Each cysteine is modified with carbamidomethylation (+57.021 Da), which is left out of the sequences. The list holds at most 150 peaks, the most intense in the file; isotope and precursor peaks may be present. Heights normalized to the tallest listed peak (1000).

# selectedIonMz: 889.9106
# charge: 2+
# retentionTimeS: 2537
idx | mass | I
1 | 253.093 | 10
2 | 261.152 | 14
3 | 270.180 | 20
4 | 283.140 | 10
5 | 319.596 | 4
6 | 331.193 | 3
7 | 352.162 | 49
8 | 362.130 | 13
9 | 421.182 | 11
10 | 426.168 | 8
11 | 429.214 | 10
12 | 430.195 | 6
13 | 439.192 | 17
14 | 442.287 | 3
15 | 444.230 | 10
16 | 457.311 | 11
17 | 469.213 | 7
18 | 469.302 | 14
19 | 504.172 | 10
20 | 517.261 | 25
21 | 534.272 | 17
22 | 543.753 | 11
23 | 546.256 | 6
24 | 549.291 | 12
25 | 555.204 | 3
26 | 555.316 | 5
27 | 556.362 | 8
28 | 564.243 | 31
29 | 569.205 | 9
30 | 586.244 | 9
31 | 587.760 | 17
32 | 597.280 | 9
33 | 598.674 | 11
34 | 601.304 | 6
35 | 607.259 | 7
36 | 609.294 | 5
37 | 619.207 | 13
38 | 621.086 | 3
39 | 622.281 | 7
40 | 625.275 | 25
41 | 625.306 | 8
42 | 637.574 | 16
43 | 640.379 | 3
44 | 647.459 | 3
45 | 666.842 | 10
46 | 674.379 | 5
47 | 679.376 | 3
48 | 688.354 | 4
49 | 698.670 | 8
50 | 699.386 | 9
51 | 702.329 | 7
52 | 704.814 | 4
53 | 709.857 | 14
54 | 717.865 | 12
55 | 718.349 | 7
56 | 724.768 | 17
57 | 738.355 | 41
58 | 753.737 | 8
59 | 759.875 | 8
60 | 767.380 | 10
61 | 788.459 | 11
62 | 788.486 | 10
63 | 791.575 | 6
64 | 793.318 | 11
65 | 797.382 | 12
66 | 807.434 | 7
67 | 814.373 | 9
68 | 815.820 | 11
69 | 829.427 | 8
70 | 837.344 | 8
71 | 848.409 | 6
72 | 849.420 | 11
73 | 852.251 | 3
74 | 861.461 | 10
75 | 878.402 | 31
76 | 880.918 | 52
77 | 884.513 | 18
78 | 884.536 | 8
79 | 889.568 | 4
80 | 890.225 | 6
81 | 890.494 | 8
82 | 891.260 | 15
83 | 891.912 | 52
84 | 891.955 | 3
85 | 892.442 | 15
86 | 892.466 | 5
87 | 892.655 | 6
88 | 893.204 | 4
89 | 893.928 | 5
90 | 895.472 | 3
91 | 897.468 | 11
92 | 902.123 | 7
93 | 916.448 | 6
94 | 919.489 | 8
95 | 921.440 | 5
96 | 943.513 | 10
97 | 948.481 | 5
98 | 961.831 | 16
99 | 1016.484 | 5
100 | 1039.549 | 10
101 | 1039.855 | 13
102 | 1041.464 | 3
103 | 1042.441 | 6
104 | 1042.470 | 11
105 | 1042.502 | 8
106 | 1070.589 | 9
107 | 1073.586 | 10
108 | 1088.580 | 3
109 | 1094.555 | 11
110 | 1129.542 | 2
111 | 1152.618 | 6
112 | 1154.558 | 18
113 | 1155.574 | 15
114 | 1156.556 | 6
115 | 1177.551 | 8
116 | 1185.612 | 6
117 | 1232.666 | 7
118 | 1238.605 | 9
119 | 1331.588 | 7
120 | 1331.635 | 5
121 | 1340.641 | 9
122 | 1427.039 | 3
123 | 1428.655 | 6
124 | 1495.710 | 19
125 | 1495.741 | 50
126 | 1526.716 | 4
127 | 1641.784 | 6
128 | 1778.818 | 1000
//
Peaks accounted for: 261.152 [y3]; 564.243 [y6]; 878.402 [y9]; 1041.464 [y10]; 1154.558 [y11]; 1340.641 [y12]; 1526.716 [y14]; 253.093 [b2]; 352.162 [b3]; 439.192 [b4]; 625.275 [b5]; 738.355 [b6]; 421.182 [b4-H2O]; 607.259 [b5-H2O]; 597.280 [a5]; 880.918 [precursor-H2O++]; 1778.818 [precursor]
Likeliest peptide: HDVSWLYNSLDGMGGK - 0.99
Molecular formula: C78H115N21O25S
Monoisotopic mass: 1777.8094 Da
Matched intensity: 56%
Cleavages seen: 8 of 15
Species: Caulobacter vibrioides

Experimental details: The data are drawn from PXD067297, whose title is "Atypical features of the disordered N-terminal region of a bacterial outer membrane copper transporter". The sample was obtained from Caulobacter vibrioides NA1000. Sample details: strain: NA1000; medium: PYE. Enzymatic digestion was performed using trypsin. Acquisition was done on timsTOF Pro.